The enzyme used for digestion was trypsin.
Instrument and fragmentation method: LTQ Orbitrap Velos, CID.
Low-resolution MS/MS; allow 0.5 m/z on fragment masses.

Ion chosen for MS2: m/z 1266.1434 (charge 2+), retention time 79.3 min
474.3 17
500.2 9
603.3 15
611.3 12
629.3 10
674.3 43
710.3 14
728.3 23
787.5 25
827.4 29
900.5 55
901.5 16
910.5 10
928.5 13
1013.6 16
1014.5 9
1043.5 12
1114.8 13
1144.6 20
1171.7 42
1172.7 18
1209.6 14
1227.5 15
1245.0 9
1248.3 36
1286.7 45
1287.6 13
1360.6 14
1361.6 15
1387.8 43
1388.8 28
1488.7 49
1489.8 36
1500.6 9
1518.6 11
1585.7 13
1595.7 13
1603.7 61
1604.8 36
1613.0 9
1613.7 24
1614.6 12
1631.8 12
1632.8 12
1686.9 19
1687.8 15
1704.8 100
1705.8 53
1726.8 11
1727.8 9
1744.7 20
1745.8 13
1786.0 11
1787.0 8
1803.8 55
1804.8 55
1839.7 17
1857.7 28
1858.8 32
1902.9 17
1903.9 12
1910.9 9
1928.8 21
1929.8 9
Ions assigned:
474.3	y4
603.3	y5
674.3	y6
787.5	y7
900.5	y8
1013.6	y9
1114.8	y10
1171.7	y11
1286.7	y12
1387.8	y13
1488.7	y14
1603.7	y15
1704.8	y16
1803.8	y17
1902.9	y18
500.2	b5
629.3	b6
728.3	b7
827.4	b8
928.5	b9
1043.5	b10
1144.6	b11
1360.6	b13
1518.6	b15
1631.8	b16
1744.7	b17
1857.7	b18
1928.8	b19
1585.7	y15-H2O
1686.9	y16-H2O
1786.0	y17-H2O
611.3	b6-H2O
710.3	b7-H2O
910.5	b9-H2O
1227.5	b12-H2O
1500.6	b15-H2O
1613.7	b16-H2O
1726.8	b17-H2O
1839.7	b18-H2O
1910.9	b19-H2O
901.5	y8+i
1014.5	y9+i
1172.7	y11+i
1287.6	y12+i
1361.6	b13+i
1388.8	y13+i
1489.8	y14+i
1604.8	y15+i
1614.6	b16-H2O+i
1632.8	b16+i
1687.8	y16-H2O+i
1705.8	y16+i
1727.8	b17-H2O+i
1745.8	b17+i
1787.0	y17-H2O+i
1804.8	y17+i
1858.8	b18+i
1903.9	y18+i
1929.8	b19+i
Sequence: EGDVVEVVTDTTDGTILLAEMPVK
How sure: 99%
Formula: C109H183N25O41S
Mass error: -0.1 ppm
Intensity explained: 94%
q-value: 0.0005
Neutral mass: 2530.272 Da